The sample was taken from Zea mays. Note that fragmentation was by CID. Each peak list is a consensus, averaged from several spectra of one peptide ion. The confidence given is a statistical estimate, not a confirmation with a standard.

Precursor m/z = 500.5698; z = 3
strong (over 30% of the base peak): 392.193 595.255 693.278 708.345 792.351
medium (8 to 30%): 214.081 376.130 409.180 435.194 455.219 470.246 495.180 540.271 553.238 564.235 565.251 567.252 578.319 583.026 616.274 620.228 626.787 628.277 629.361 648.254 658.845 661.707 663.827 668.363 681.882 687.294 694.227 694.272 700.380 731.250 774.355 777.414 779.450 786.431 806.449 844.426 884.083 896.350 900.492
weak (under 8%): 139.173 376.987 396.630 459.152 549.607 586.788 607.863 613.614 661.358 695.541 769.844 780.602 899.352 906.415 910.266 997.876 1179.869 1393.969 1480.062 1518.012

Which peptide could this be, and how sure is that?
HGVDWLVEEMER
Assignment confidence: confident, 99%
Alternative assignments: none in contention

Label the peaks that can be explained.
y3 +MER: 435.194
y4 +E: 564.235
y5 +E: 693.278
y6 +V: 792.351
b4: 409.180
b5 +W: 595.255
b6 +L: 708.345
y6-H2O: 774.355
a5: 567.252
y5 13C: 694.272

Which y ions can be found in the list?
y3, y4, y5 and y6.

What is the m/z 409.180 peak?
The ion observed at m/z 409.180 is b4. It represents the first 4 residues (HGVD), charge 1+.